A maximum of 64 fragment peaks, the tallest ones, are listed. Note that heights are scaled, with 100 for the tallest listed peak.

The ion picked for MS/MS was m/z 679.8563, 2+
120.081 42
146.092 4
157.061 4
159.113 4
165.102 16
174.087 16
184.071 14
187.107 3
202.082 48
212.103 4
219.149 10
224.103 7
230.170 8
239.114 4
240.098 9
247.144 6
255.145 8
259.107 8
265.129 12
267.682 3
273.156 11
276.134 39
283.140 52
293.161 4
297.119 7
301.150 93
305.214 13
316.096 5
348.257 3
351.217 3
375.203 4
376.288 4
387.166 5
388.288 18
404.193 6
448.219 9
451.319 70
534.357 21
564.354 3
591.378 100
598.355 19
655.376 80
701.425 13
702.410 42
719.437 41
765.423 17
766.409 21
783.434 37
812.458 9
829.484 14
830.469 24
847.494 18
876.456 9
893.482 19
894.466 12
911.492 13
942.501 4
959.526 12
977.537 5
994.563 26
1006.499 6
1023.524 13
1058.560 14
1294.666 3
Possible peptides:
1. NSVFQQGM[Oxidation]K[TMTpro] [very high]
Modified residues: oxidation on M8 and a TMTpro tag on K9; Formula: C52[13C]7H96N14[15N]2O18S; Precursor error: -0.3 ppm; Intensity explained: 73%
Peak identities:
120.08 immonium F
159.11 int. SV-CO
174.09 a2
184.07 b2-H2O
187.11 int. SV
202.08 b2
219.15 int. VF-CO
247.14 int. VF
273.16 a3
276.13 int. FQ
283.14 b3-H2O
301.15 b3
305.21 cleaved tag
375.20 int. VFQ
404.19 int. FQQ
448.22 b4
451.32 y1
534.36 y2-CH4SO
591.38 y3-CH4SO
598.36 y2
655.38 y3
719.44 y4-CH4SO
765.42 y4-H2O
766.41 y4-NH3
783.43 y4
847.49 y5-CH4SO
894.47 y5-NH3
911.49 y5
994.56 y6-CH4SO
1058.56 y6

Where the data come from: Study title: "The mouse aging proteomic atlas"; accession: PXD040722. Biological source: Mus musculus. Sample details: strain: C57BL/6J; genotype: wild type; mixed in run: ages 6, 15, 24 and 30 months. Peptides were generated by digestion with trypsin. These spectra were measured on Orbitrap Fusion Lumos.